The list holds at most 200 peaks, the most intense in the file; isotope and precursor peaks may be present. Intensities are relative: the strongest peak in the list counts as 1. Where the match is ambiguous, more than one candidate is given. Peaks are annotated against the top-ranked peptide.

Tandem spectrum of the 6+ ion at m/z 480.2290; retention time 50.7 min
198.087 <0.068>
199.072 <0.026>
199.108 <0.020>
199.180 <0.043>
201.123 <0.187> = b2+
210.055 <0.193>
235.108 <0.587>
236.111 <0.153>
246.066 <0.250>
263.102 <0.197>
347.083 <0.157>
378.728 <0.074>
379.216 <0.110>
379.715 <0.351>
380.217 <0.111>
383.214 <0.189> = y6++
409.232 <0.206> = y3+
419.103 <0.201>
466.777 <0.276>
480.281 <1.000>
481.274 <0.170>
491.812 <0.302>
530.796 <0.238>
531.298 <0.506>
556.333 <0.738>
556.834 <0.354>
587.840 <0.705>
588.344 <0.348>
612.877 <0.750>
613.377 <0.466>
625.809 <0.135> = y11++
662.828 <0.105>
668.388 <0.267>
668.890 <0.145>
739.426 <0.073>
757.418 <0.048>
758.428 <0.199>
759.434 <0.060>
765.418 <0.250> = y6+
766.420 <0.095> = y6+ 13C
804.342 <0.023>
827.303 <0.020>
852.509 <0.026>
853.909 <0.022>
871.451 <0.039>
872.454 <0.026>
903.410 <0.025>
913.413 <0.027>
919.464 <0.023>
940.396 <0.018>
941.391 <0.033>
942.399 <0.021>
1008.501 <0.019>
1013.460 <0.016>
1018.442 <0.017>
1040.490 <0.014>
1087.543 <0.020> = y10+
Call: TVAYFYDPDVGNFHYGAGHPMKPHR, probability 0.60
Observed mass: 2875.330 Da

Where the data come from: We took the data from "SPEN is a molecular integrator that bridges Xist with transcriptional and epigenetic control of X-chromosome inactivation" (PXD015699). The specimen is from Mus musculus. The sample: material: nuclear extract; extract: GFP-trap immunoprecipitate. Proteolytic enzyme: trypsin. Run on Q Exactive HF-X, fragmented with HCD.